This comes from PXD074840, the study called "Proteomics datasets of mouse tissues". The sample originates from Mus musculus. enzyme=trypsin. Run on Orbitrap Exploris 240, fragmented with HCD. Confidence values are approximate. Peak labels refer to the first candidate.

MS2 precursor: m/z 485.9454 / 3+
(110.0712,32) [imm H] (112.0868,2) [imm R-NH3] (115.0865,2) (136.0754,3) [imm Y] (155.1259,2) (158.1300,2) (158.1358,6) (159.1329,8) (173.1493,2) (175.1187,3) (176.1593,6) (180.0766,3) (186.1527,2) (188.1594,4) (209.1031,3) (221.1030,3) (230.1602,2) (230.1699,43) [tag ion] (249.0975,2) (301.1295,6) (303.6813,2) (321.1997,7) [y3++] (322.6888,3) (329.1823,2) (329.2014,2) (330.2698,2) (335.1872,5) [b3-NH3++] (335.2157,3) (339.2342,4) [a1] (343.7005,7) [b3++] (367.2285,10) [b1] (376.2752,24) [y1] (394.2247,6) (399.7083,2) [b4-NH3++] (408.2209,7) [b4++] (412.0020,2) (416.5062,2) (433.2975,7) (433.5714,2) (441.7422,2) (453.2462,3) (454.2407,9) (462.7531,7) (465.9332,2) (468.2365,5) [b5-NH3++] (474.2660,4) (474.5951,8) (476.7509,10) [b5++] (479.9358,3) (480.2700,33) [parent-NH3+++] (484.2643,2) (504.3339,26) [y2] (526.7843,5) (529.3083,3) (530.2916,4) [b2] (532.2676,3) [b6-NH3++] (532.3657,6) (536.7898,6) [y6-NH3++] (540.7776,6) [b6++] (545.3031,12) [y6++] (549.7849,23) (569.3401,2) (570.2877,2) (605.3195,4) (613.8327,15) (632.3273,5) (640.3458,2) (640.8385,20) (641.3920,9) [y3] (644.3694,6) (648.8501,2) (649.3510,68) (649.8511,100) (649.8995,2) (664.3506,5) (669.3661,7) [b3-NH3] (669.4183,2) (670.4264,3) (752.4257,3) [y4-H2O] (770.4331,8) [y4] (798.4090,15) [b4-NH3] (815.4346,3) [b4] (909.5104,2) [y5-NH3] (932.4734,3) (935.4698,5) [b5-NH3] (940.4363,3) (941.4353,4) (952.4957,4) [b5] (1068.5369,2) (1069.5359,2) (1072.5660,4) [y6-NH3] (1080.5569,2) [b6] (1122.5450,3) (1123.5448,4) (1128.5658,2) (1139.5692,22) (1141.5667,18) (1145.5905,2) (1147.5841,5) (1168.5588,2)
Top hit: (tmt)-HYREHQK(tmt)
Confidence: 0.99
Close rivals: -
Formula: C59[13C]8H104N18[15N]2O16
Calculated monoisotopic mass: 1454.8148 Da
Bonds covered: 6 of 6
Source protein: Isocitrate dehydrogenase [NADP], mitochondrial (Idh2, P54071)
Location: 354-360
Taxon: Mus musculus
Stretches of unproven order: none